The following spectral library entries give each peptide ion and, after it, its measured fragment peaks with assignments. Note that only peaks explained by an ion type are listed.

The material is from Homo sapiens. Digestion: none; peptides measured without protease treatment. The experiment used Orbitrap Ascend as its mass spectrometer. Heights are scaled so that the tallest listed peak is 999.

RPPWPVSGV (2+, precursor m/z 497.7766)
- m/z 733.413: 999 (b6)
- m/z 537.295: 461 (b4)
- m/z 877.470: 425 (b8)
- m/z 820.449: 352 (b7)
- m/z 705.421: 281 (a6)
- m/z 262.140: 205 (y3)
- m/z 509.298: 184 (a4)
- m/z 175.108: 151 (y2)
- m/z 458.264: 121 (y5)
- m/z 159.092: 96 (imm W)
- m/z 254.162: 95 (b2)
- m/z 118.086: 79 (y1)
P(correct): 0.95